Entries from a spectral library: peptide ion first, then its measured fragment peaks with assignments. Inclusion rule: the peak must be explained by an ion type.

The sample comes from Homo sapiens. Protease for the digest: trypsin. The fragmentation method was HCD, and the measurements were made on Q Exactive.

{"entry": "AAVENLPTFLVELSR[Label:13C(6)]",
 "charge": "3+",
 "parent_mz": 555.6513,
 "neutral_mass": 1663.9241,
 "m_z": [115.087, 120.081, 143.082, 164.113, 181.140, 268.172, 381.255, 510.300, 598.317, 609.369, 722.446, 778.401, 970.559],
 "intensity": [216, 999, 168, 133, 233, 174, 384, 879, 285, 919, 354, 150, 147],
 "ann": ["a2", "imm. F", "b2", "y1-NH3", "y1", "y2", "y3", "y4", "b6", "y5", "y6", "b8-H2O", "y8"]}
Assignment confidence: 0.99

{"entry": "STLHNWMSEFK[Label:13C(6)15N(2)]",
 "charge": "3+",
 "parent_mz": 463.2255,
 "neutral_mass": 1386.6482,
 "m_z": [104.054, 110.072, 120.081, 137.117, 155.128, 159.092, 161.093, 189.088, 302.196, 413.230, 518.272, 543.752, 553.274, 649.312, 739.355, 949.435],
 "intensity": [385, 982, 999, 520, 596, 291, 429, 398, 986, 141, 780, 416, 144, 336, 137, 315],
 "ann": ["imm. M", "imm. H", "imm. F", "y1-H2O", "y1", "imm. W", "a2", "b2", "y2", "y3-H2O", "y4", "y8^2+", "b5", "y5", "b6", "y7"]}
Assignment confidence: 0.99

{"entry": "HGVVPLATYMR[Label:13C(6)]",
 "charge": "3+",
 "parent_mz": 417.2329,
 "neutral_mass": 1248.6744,
 "m_z": [104.053, 110.072, 136.076, 157.134, 164.113, 181.139, 183.150, 185.128, 195.088, 211.144, 237.124, 245.642, 265.119, 266.163, 276.145, 294.156, 295.155, 312.180, 365.228, 393.225, 458.219, 475.244, 490.279, 576.291, 603.366, 629.318, 647.329, 742.398, 760.414],
 "intensity": [66, 169, 130, 217, 35, 167, 132, 63, 141, 87, 69, 69, 39, 51, 71, 237, 100, 102, 75, 999, 23, 169, 26, 293, 91, 144, 344, 52, 58],
 "ann": ["imm. M", "imm. H", "imm. Y", "int. LA-CO", "y1-NH3", "y1", "int. PL-CO", "int. LA", "b2", "int. PL", "int. TY-CO", "b5^2+", "int. TY", "a3", "b3-H2O", "b3", "y2-NH3", "y2", "a4", "b4", "y3-NH3", "y3", "b5", "y4", "b6", "y5-H2O", "y5", "y6-H2O", "y6"]}
Assignment confidence: 0.99

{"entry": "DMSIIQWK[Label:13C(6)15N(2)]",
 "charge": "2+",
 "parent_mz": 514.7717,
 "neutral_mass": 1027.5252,
 "m_z": [101.071, 104.054, 137.116, 155.128, 159.092, 173.129, 199.181, 201.124, 219.080, 227.175, 229.066, 242.151, 247.076, 314.209, 316.096, 324.180, 334.107, 341.207, 428.230, 429.183, 442.267, 451.257, 452.240, 469.267, 582.350, 695.436, 782.467],
 "intensity": [50, 95, 75, 109, 84, 172, 27, 165, 999, 25, 30, 195, 249, 79, 252, 60, 112, 445, 29, 34, 72, 162, 203, 165, 370, 92, 510],
 "ann": ["imm. Q", "imm. M", "y1-H2O", "y1", "imm. W", "int. SI-CO", "int. II-CO", "int. SI", "a2", "int. II", "b2-H2O", "int. IQ", "b2", "int. SII", "b3-H2O", "y2-NH3", "b3", "y2", "int. IQW", "b4-H2O", "int. SIIQ", "y3-H2O", "y3-NH3", "y3", "y4", "y5", "y6"]}
Assignment confidence: 0.99